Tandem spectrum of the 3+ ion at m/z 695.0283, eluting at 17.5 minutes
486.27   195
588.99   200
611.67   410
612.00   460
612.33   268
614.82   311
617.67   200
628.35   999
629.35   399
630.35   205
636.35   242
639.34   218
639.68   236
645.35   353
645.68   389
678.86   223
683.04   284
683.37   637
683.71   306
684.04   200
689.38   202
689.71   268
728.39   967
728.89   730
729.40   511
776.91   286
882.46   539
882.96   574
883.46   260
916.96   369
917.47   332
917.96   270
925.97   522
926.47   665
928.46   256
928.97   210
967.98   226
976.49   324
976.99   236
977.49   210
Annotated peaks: {"628.35": "y6", "928.46": "y17^2+", "614.82": "b11^2+", "678.86": "b12^2+", "728.39": "b13^2+", "776.91": "b14^2+", "882.46": "b16^2+", "926.47": "b17^2+", "976.49": "b18^2+", "486.27": "b9^2+ or b13^3+", "689.38": "prec-H2O^3+", "629.35": "y6 13C"}
What it could be:
1) VKPVAM[+15.9949]EEAQEKVPPNSTL | 99%
Modifications: oxidation on M6
Theoretical neutral mass: 2082.0667 Da
Precursor mass error: -1.7 ppm
Explained intensity: 37%
Bond coverage: 8 of 18
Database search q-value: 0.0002
Protein: S-arrestin (SAG, P10523)
Position in protein: 260-278
Species: Homo sapiens
Measured neutral mass: 2082.063 Da

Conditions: Sample: Homo sapiens. The sample: material: neural retina; clinical group: healthy (no visual impairment). Protease for the digest: chymotrypsin. Spectra from timsTOF Pro 2. MS2 resolution: low (0.5 m/z tolerance).